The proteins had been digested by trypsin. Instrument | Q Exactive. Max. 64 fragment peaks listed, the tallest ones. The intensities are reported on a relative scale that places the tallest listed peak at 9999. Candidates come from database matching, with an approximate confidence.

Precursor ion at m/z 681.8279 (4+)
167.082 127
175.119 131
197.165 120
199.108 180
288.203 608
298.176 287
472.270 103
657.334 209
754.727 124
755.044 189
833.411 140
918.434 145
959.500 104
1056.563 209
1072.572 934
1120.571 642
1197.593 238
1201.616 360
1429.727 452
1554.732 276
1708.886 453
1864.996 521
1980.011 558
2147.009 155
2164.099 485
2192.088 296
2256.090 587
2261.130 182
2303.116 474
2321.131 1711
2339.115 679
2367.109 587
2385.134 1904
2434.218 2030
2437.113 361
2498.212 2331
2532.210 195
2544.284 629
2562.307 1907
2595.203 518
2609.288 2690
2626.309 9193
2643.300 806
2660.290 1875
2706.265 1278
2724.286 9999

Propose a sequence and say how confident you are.
KLEM[+15.9949]EDRPLS[+79.9663]VEEERELQELR
P(correct): 99%

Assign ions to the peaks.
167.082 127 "n/a"
175.119 131 "y1"
197.165 120 "n/a"
199.108 180 "n/a"
288.203 608 "y2"
298.176 287 "n/a"
472.270 103 "y7^2"
657.334 209 "precursor-98^4"
754.727 124 "n/a"
755.044 189 "n/a"
833.411 140 "n/a"
918.434 145 "b7"
959.500 104 "n/a"
1056.563 209 "n/a"
1072.572 934 "y8"
1120.571 642 "n/a"
1197.593 238 "b10-98"
1201.616 360 "y9"
1429.727 452 "y11"
1554.732 276 "b13-98"
1708.886 453 "y14-98"
1864.996 521 "y15-98"
1980.011 558 "y16-98"
2147.009 155 "n/a"
2164.099 485 "n/a"
2192.088 296 "n/a"
2256.090 587 "y18-98"
2261.130 182 "n/a"
2303.116 474 "n/a"
2321.131 1711 "n/a"
2339.115 679 "b19-98"
2367.109 587 "n/a"
2385.134 1904 "y19-98"
2434.218 2030 "n/a"
2437.113 361 "b19"
2498.212 2331 "y20-98"
2532.210 195 "y20-64"
2544.284 629 "n/a"
2562.307 1907 "n/a"
2595.203 518 "n/a"
2609.288 2690 "n/a"
2626.309 9193 "n/a"
2643.300 806 "n/a"
2660.290 1875 "n/a"
2706.265 1278 "n/a"
2724.286 9999 "precursor"

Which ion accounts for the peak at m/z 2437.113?
Ion b19 is the peak at m/z 2437.113: the first 19 residues (KLEMEDRPLSVEEERELQE), charge 1+.